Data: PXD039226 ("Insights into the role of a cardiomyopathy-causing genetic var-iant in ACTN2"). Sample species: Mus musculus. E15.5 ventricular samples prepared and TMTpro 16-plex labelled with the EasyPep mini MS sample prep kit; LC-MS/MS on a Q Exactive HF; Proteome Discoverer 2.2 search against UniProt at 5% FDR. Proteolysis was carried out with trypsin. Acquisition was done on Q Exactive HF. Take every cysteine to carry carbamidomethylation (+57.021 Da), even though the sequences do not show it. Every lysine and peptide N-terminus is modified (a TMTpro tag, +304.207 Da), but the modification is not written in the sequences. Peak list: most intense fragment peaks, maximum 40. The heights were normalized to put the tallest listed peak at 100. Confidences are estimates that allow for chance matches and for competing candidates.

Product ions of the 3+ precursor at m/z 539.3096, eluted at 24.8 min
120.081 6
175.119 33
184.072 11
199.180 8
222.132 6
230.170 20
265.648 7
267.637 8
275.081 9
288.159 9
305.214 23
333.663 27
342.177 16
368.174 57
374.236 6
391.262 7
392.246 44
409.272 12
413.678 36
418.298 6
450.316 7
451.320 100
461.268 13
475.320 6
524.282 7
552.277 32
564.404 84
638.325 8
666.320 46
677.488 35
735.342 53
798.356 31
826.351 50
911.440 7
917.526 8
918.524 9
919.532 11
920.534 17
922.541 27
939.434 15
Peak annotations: {"451.32": "y1", "564.40": "y2", "677.49": "y3", "392.25": "b1", "552.28": "b2", "666.32": "b3", "826.35": "b4", "939.43": "b5", "524.28": "a2", "638.33": "a3", "798.36": "a4", "911.44": "a5", "275.08": "int(CN)", "305.21": "intact tag"}
Best hit: SCNCLLLK
Assignment confidence: 99%
Modifications: only the fixed ones; Calculated monoisotopic mass: 1614.9083 Da; Error: -0.8 ppm; Share of listed intensity explained: 53%; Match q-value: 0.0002; Protein match: Alpha-enolase (Eno1, P17182); Taxon: Mus musculus